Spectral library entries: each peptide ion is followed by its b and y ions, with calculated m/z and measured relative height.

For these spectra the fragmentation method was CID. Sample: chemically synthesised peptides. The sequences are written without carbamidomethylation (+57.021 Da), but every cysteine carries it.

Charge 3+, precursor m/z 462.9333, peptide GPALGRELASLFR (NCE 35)
> 155.0815;9 b2
> 175.1190;2 y1
> 218.1394;1 y3(2+)
> 226.1186;13 b3
> 261.6554;4 y4(2+)
> 276.6663;1 b6(2+)
> 297.1739;2 y5(2+)
> 322.1874;12 y2
> 339.2027;15 b4
> 341.1876;3 b7(2+)
> 353.7159;1 y6(2+)
> 396.2242;2 b5
> 397.7296;22 b8(2+)
> 418.2372;2 y7(2+)
> 433.2481;21 b9(2+)
> 435.2714;16 y3
> 476.7642;4 b10(2+)
> 496.2878;4 y8(2+)
> 522.3035;35 y4
> 524.7985;81 y9(2+)
> 533.3062;5 b11(2+)
> 552.3253;2 b6
> 581.3406;42 y10(2+)
> 593.3406;29 y5
> 616.8591;100 y11(2+)
> 665.3855;7 y12(2+)
> 681.3679;5 b7
> 706.4246;1 y6
> 794.4519;4 b8
> 835.4672;1 y7
> 865.4890;2 b9
> 952.5211;1 b10
> 1048.5898;1 y9
> 1065.6051;1 b11

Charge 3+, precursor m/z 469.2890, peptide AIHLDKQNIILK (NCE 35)
> 147.1128;3 y1
> 185.1284;4 b2
> 260.1969;4 y2
> 275.6528;1 b5(2+)
> 300.7076;1 y5(2+)
> 322.1874;15 b3
> 339.7003;3 b6(2+)
> 364.7369;5 y6(2+)
> 373.2809;8 y3
> 403.7296;1 b7(2+)
> 428.7844;7 y7(2+)
> 435.2714;4 b4
> 460.7511;3 b8(2+)
> 486.2979;15 y8(2+)
> 486.3650;15 y4
> 517.2931;12 b9(2+)
> 542.8398;45 y9(2+)
> 550.2984;6 b5
> 573.8351;18 b10(2+)
> 600.4079;9 y5
> 611.3693;100 y10(2+)
> 630.3771;11 b11(2+)
> 667.9114;2 y11(2+)
> 678.3933;7 b6
> 728.4665;4 y6
> 806.4519;1 b7
> 856.5615;1 y7
> 920.4948;1 b8
> 971.5884;1 y8
> 1033.5789;1 b9
> 1084.6725;1 y9
> 1146.6630;1 b10

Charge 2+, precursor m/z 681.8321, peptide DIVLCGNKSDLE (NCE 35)
> 229.1183;11 b2
> 261.1445;12 y2
> 328.1867;22 b3
> 353.1743;1 y6(2+)
> 376.1714;2 y3
> 381.6851;1 y7(2+)
> 441.2708;13 b4
> 450.7340;1 b8(2+)
> 461.7004;2 y8(2+)
> 463.2035;9 y4
> 494.2500;2 b9(2+)
> 518.2424;7 y9(2+)
> 551.7635;38 b10(2+)
> 567.7766;28 y10(2+)
> 591.2985;6 y5
> 601.3014;15 b5
> 608.3055;100 b11(2+)
> 624.3187;2 y11(2+)
> 658.3229;5 b6
> 705.3414;4 y6
> 762.3629;31 y7
> 772.3658;4 b7
> 900.4608;17 b8
> 922.3935;43 y8
> 987.4928;11 b9
> 1035.4775;31 y9
> 1102.5198;54 b10
> 1134.5459;8 y10
> 1215.6038;31 b11
> 1247.6300;1 y11

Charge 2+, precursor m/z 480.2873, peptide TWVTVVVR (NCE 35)
> 175.1190;1 y1
> 274.1874;3 y2
> 287.1896;1 y5(2+)
> 288.1343;57 b2
> 336.7238;1 y6(2+)
> 373.2558;10 y3
> 387.2027;16 b3
> 429.7634;2 y7(2+)
> 472.3242;7 y4
> 488.2504;1 b4
> 573.3719;36 y5
> 587.3188;3 b5
> 672.4403;100 y6
> 686.3872;2 b6
> 785.4556;1 b7
> 858.5196;1 y7

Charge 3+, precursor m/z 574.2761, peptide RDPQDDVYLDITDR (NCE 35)
> 175.1190;3 y1
> 185.0977;1 b3(2+)
> 196.1004;1 y3(2+)
> 249.1270;13 b4(2+)
> 272.1353;3 b2
> 290.1459;20 y2
> 310.1559;1 y5(2+)
> 364.1539;7 b6(2+)
> 366.6980;12 y6(2+)
> 369.1881;1 b3
> 391.1936;49 y3
> 413.6881;22 b7(2+)
> 448.2296;46 y7(2+)
> 495.2198;61 b8(2+)
> 497.2467;10 b4
> 504.2776;27 y4
> 551.7618;79 b9(2+)
> 555.2773;16 y9(2+)
> 609.2753;46 b10(2+)
> 612.2736;2 b5
> 619.3046;100 y5
> 665.8173;50 b11(2+)
> 676.8201;6 y11(2+)
> 716.3412;50 b12(2+)
> 725.3464;3 y12(2+)
> 727.3005;26 b6
> 732.3887;46 y6
> 773.8546;9 b13(2+)
> 782.8599;1 y13(2+)
> 826.3690;44 b7
> 895.4520;38 y7
> 989.4323;20 b8
> 994.5204;2 y8
> 1102.5164;1 b9
> 1217.5433;3 b10

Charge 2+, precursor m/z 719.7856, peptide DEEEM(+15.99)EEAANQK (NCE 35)
> 245.0768;11 b2
> 275.1714;14 y2
> 374.1194;14 b3
> 389.2143;97 y3
> 460.2514;72 y4
> 468.7082;3 y8(2+)
> 503.1620;20 b4
> 531.2885;77 y5
> 533.2295;5 y9(2+)
> 597.7508;51 y10(2+)
> 650.1974;23 b5
> 660.3311;42 y6
> 662.2721;7 y11(2+)
> 779.2400;25 b6
> 789.3737;45 y7
> 908.2826;47 b7
> 936.4091;46 y8
> 979.3197;49 b8
> 1050.3568;100 b9
> 1065.4517;38 y9
> 1164.3998;22 b10
> 1194.4943;15 y10
> 1292.4584;21 b11

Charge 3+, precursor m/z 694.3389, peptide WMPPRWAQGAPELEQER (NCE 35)
> 304.1616;1 y2
> 318.1271;6 b2
> 337.6770;1 y5(2+)
> 415.1798;1 b3
> 427.7101;1 b6(2+)
> 450.7247;11 y7(2+)
> 463.2287;1 b7(2+)
> 486.2433;1 y8(2+)
> 512.2326;1 b4
> 514.7540;1 y9(2+)
> 527.2580;1 b8(2+)
> 555.7687;1 b9(2+)
> 561.2627;1 y4
> 578.7833;1 y10(2+)
> 591.2873;11 b10(2+)
> 614.3018;1 y11(2+)
> 639.8137;1 b11(2+)
> 668.3337;1 b5
> 674.3468;1 y5
> 707.3415;1 y12(2+)
> 760.8770;1 b13(2+)
> 785.3920;1 y13(2+)
> 803.3893;1 y6
> 825.3983;1 b14(2+)
> 833.9185;3 y14(2+)
> 854.4130;1 b6
> 882.4448;100 y15(2+)
> 889.4276;1 b15(2+)
> 900.4421;11 y7
> 925.4501;1 b7
> 947.9651;1 y16(2+)
> 953.9489;1 b16(2+)
> 971.4792;1 y8
> 1028.5007;1 y9
> 1053.5087;1 b8
> 1110.5302;1 b9
> 1156.5593;1 y10
> 1181.5673;2 b10
> 1227.5964;1 y11

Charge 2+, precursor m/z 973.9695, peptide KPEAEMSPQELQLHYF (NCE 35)
> 329.1496;3 y2
> 355.1976;4 b3
> 426.2347;3 b4
> 466.2085;22 y3
> 499.7342;1 b9(2+)
> 539.2719;1 y8(2+)
> 555.2773;10 b5
> 564.2555;2 b10(2+)
> 579.2925;9 y4
> 587.7982;1 y9(2+)
> 620.7975;2 b11(2+)
> 631.3142;1 y10(2+)
> 684.8268;4 b12(2+)
> 686.3178;18 b6
> 707.3511;8 y5
> 741.3689;6 b13(2+)
> 761.3558;2 y12(2+)
> 773.3498;30 b7
> 809.8983;100 b14(2+)
> 820.4352;13 y6
> 861.3956;2 y14(2+)
> 870.4026;3 b8
> 909.9220;22 y15(2+)
> 949.4778;5 y7
> 998.4612;5 b9
> 1077.5364;1 y8
> 1127.5038;16 b10
> 1174.5891;39 y9
> 1240.5878;19 b11
> 1261.6212;23 y10
> 1368.6464;19 b12
> 1392.6616;11 y11
> 1481.7305;41 b13
> 1521.7042;4 y12
> 1592.7413;9 y13
> 1618.7894;1 b14
> 1721.7839;7 y14
> 1818.8367;1 y15

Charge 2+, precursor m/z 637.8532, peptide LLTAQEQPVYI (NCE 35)
> 227.1754;1 b2
> 295.1652;36 y2
> 328.2231;2 b3
> 394.2336;1 y3
> 399.2602;1 b4
> 491.2864;72 y4
> 527.3188;6 b5
> 619.3450;25 y5
> 656.3614;11 b6
> 748.3876;7 y6
> 784.4199;52 b7
> 876.4462;3 y7
> 881.4727;1 b8
> 947.4833;4 y8
> 980.5411;100 b9
> 1143.6045;21 b10
> 1161.6150;1 y10

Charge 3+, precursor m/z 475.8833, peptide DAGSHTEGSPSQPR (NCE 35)
> 175.1190;6 y1
> 187.0713;13 b2
> 244.0928;3 b3
> 244.1348;3 y4(2+)
> 272.1717;11 y2
> 285.1194;2 b6(2+)
> 292.6612;100 y5(2+)
> 331.1248;2 b4
> 336.1772;7 y6(2+)
> 364.6879;4 y7(2+)
> 378.1514;6 b8(2+)
> 400.2303;22 y3
> 421.6674;42 b9(2+)
> 429.2092;14 y8(2+)
> 468.1837;30 b5
> 470.1938;21 b10(2+)
> 479.7331;1 y9(2+)
> 487.2623;21 y4
> 513.7098;15 b11(2+)
> 548.2625;14 y10(2+)
> 569.2314;16 b6
> 577.7391;9 b12(2+)
> 584.3151;54 y5
> 591.7785;11 y11(2+)
> 620.2892;81 y12(2+)
> 626.2654;3 b13(2+)
> 671.3471;4 y6
> 698.2740;5 b7
> 728.3686;4 y7
> 755.2955;3 b8
> 842.3275;25 b9
> 857.4112;1 y8
> 1026.4124;1 b11

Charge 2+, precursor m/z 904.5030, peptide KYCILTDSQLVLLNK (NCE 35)
> 261.1557;4 y2
> 292.1656;5 b2
> 374.2398;21 y3
> 414.2711;1 y7(2+)
> 452.1962;8 b3
> 487.3239;50 y4
> 491.2391;1 b8(2+)
> 515.3006;2 y9(2+)
> 555.2684;4 b9(2+)
> 565.2803;18 b4
> 586.3923;22 y5
> 611.8105;7 b10(2+)
> 622.3665;1 y11(2+)
> 661.3447;12 b11(2+)
> 678.3643;37 b5
> 699.4763;14 y6
> 717.8867;6 b12(2+)
> 758.9238;4 y13(2+)
> 774.4287;8 b13(2+)
> 779.4120;20 b6
> 827.5349;8 y7
> 831.4502;5 b14(2+)
> 840.4554;11 y14(2+)
> 894.4390;68 b7
> 914.5670;45 y8
> 981.4710;9 b8
> 1029.5939;42 y9
> 1109.5295;13 b9
> 1130.6416;100 y10
> 1222.6136;30 b10
> 1243.7256;85 y11
> 1321.6820;85 b11
> 1356.8097;31 y12
> 1434.7661;49 b12
> 1516.8403;27 y13
> 1547.8502;45 b13
> 1661.8931;7 b14
> 1679.9037;17 y14

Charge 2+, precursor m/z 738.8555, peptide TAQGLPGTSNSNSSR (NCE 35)
> 262.1510;1 y2
> 301.1506;2 b3
> 349.1830;1 y3
> 358.1721;2 b4
> 455.2047;1 y9(2+)
> 463.2259;1 y4
> 471.2562;21 b5
> 503.7310;3 y10(2+)
> 550.2579;1 y5
> 560.2731;1 y11(2+)
> 568.3090;1 b6
> 588.7838;1 y12(2+)
> 625.3304;1 b7
> 652.8131;12 y13(2+)
> 664.3009;2 y6
> 688.3317;1 y14(2+)
> 726.3781;1 b8
> 751.3329;3 y7
> 813.4101;1 b9
> 852.3806;1 y8
> 909.4020;2 y9
> 927.4531;1 b10
> 1006.4548;100 y10
> 1014.4850;1 b11
> 1119.5389;1 y11
> 1128.5280;1 b12
> 1176.5603;5 y12
> 1215.5601;1 b13
> 1302.5920;1 b14
> 1304.6189;1 y13